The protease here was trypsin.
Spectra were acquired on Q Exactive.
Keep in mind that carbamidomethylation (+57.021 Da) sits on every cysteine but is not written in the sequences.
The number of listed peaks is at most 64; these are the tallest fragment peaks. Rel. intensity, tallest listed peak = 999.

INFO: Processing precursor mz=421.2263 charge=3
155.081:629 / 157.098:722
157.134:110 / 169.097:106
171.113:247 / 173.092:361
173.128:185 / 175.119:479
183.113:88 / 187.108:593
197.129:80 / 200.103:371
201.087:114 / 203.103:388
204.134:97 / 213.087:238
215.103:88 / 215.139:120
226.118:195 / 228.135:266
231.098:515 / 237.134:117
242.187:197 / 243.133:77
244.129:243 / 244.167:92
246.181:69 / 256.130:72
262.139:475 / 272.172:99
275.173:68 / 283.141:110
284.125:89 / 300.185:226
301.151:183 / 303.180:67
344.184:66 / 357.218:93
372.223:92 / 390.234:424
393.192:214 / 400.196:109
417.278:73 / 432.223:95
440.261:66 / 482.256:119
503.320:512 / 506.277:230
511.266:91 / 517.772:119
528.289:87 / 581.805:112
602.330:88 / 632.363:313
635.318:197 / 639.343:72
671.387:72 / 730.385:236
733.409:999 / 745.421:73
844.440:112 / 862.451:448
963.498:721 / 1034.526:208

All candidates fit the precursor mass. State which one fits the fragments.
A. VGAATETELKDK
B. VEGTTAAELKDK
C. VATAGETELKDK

Which one? A, VGAATETELKDK.

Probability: 99%
Annotation: 262.139: y2, 390.234: y3, 503.320: y4, 632.363: y5, 733.409: y6, 862.451: y7, 963.498: y8, 482.256: y8++, 1034.526: y9, 517.772: y9++, 581.805: y11++, 157.098: b2, 228.135: b3, 244.129: y2-H2O, 372.223: y3-H2O, 187.108: y3-NH3++, 844.440: y7-H2O, 155.081: int. AT-H2O, 173.092: int. AT, 200.103: int. GAA, 203.103: int. TE-CO, 213.087: int. TE-H2O, 215.139: int. EL-CO, 231.098: int. TE, 242.187: int. LK, 243.133: int. EL, 301.151: int. GAAT, 344.184: int. TEL